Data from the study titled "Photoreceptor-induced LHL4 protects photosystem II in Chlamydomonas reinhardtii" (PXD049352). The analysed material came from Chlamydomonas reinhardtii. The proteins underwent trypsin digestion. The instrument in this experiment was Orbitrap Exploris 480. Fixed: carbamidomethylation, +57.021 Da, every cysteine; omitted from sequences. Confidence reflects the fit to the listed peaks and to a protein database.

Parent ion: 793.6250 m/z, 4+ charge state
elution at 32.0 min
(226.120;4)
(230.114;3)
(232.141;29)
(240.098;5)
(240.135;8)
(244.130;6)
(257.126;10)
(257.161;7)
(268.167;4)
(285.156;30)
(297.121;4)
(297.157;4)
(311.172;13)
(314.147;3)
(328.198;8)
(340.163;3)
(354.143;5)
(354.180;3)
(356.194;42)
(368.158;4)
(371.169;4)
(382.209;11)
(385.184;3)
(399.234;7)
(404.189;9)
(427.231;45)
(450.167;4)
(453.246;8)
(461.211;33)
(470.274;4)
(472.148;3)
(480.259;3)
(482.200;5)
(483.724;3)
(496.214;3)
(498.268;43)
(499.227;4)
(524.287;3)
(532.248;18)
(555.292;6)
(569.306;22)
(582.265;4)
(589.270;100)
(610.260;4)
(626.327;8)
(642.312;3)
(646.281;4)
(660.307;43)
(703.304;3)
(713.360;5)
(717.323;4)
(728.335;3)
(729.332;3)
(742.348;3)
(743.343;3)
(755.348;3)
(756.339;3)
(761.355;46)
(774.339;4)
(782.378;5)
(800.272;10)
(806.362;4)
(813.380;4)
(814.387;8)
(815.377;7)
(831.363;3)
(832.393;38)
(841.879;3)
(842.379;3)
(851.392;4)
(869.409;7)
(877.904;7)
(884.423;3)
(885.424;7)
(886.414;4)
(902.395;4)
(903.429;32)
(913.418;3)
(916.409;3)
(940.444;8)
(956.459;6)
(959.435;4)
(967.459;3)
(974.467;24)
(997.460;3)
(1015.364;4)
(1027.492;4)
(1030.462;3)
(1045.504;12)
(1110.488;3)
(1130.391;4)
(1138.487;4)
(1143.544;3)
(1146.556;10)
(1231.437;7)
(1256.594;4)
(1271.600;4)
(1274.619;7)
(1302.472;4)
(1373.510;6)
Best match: AAAAAAAAGSSSAGQQQQGGQQGATAAAATAGAGGDGR
Reliability: confident
Other candidates: none
Modifications: none; Matched intensity: 74%; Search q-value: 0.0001; Protein: Rieske domain-containing protein (CHLRE_06g305650v5, A0A2K3DR97); Taxon: Chlamydomonas reinhardtii; Stretches of unproven order: S11-Q15, Q17-Q22, G23-A24, G35-D36, G37-R38
Peak assignments:
226.120: int. ATA-H2O
230.114: int. GAT
232.141: y2
244.130: int. ATA
257.126: int. QQ
257.161: a4
285.156: b4
314.147: int. GQQ
328.198: a5
356.194: b5
371.169: int. QQGG
385.184: int. QQQ
399.234: a6
404.189: y4
427.231: b6
461.211: y5
470.274: a7
480.259: b7-H2O
498.268: b7
532.248: y6
569.306: b8
589.270: y7
626.327: b9
660.307: y8
713.360: b10
743.343: y9-H2O
761.355: y9
782.378: b11-H2O
814.387: y10-H2O
832.393: y10
869.409: b12-H2O
885.424: y11-H2O
903.429: y11
940.444: b13-H2O
956.459: y12-H2O
974.467: y12
1027.492: y13-H2O
1045.504: y13
1143.544: b15
1146.556: y14
1256.594: y16-H2O
1271.600: b16
1274.619: y16